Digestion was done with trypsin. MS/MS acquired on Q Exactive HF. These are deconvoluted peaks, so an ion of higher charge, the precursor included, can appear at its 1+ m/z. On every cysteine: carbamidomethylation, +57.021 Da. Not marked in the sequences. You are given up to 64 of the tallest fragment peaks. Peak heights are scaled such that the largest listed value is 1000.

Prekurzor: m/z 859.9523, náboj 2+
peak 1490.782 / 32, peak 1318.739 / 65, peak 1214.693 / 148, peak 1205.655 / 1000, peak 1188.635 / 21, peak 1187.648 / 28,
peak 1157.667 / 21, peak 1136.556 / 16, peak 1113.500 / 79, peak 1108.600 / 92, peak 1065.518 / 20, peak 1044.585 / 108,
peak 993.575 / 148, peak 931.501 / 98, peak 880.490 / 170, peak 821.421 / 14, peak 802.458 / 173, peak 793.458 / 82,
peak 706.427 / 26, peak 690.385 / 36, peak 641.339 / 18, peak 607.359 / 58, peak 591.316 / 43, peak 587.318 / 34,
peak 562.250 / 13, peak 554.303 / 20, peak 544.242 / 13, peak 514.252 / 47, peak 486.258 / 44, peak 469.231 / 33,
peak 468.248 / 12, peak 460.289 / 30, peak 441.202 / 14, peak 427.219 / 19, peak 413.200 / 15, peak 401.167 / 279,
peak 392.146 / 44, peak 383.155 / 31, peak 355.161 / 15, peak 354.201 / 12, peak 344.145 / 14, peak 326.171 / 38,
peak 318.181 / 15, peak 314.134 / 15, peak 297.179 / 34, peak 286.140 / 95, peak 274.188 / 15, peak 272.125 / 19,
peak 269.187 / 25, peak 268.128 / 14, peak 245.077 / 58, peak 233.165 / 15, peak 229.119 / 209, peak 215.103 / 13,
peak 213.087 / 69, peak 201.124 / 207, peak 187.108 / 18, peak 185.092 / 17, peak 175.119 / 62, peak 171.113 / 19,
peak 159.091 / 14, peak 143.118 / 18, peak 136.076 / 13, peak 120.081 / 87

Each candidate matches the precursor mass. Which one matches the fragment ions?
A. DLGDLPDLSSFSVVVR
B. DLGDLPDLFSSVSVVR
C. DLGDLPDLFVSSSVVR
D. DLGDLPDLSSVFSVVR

Candidate D, DLGDLPDLSSVFSVVR. The counts of b and y ions that match are 14 for A, 13 for B, 13 for C and 16 for D.

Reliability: very strong
Peak annotations:
120.08  imm F
143.12  internal-LG-CO
171.11  internal-LG
175.12  y1
185.09  internal-PD-CO
187.11  internal-SV
201.12  a2
213.09  internal-PD
229.12  b2
268.13  b3-H2O
274.19  y2
286.14  b3
326.17  internal-DLP
383.16  b4-H2O
401.17  b4
413.20  internal-PDLS
441.20  internal-DLPD
460.29  y4
486.26  a5
514.25  b5
607.36  y5
706.43  y6
793.46  y7
880.49  y8
993.58  y9
1108.60  y10
1187.65  y11-H2O
1188.64  y11-NH3
1205.66  y11
1318.74  y12
1490.78  y14